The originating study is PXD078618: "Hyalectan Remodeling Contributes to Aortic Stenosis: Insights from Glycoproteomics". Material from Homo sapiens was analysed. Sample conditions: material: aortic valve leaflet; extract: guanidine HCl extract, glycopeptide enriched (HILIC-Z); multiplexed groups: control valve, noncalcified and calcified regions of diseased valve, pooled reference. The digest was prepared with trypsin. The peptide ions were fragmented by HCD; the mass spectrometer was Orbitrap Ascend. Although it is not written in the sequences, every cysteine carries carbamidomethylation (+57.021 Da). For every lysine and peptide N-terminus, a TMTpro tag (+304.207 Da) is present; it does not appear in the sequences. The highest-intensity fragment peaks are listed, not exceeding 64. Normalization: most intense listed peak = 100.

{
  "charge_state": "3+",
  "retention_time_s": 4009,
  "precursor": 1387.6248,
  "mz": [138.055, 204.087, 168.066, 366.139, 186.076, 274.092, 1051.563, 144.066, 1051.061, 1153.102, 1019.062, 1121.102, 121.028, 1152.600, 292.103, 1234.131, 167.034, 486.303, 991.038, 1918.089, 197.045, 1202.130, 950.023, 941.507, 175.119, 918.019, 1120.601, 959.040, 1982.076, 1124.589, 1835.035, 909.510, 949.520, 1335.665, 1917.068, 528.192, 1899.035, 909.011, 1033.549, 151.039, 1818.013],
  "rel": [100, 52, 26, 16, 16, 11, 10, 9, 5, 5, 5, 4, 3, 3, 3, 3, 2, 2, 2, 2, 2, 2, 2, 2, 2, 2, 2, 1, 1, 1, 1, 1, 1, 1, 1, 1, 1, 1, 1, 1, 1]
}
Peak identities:
175.12 → y1
486.30 → y4
1152.60 → b8
1124.59 → a8
138.06 → HexNAc fragment
144.07 → HexNAc fragment
168.07 → HexNAc-2H2O
186.08 → HexNAc-H2O
204.09 → HexNAc
274.09 → NeuAc-H2O
292.10 → NeuAc
366.14 → HexHexNAc
528.19 → Hex2HexNAc
949.52 → Y0^2
1051.06 → Y1^2
950.02 → Y0^2+i
1051.56 → Y1^2+i
Leading candidate: M[Oxidation]IENGSLSFLPTLR with an N-glycan of about 2263 Da, composition not settled (0.90)